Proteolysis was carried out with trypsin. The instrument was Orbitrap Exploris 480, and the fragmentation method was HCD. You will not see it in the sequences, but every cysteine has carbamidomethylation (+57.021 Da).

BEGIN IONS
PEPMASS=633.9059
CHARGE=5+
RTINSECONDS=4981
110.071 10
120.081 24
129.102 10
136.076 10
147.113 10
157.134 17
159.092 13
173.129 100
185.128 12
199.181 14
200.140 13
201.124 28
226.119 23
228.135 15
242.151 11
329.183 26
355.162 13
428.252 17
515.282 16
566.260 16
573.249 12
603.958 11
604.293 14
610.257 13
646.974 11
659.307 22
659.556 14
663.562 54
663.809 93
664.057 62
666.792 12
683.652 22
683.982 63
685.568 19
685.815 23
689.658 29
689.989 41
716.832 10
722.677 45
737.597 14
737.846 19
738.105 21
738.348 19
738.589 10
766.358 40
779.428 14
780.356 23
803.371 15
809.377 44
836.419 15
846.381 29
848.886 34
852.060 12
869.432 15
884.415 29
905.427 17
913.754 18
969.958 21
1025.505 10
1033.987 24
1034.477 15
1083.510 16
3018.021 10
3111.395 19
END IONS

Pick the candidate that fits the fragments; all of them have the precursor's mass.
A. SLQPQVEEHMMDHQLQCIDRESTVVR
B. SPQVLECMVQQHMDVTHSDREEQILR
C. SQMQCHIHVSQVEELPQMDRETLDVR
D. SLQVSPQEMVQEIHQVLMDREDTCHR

It is D, SLQVSPQEMVQEIHQVLMDREDTCHR.

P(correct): 0.99
Fragment assignments:
imm(H): 110.071
a2: 173.129
int. QV-CO: 200.140
b2: 201.124
int. PQ: 226.119
int. QV: 228.135
int. LQ: 242.151
b3: 329.183
int. PQE: 355.162
b4: 428.252
b5: 515.282
y13+++: 566.260
y4: 573.249
y14+++: 603.958
y14+++ M+1: 604.293
y9++: 610.257
y15+++: 646.974
y10++: 666.792
y16+++: 689.658
y16+++ M+1: 689.989
y17+++: 722.677
y18+++: 766.358
y12++: 780.356
y19+++: 809.377
y13++: 848.886
y20+++: 852.060
b8: 869.432
y21+++: 884.415
y14++: 905.427
y15++: 969.958
y16++: 1033.987
y17++: 1083.510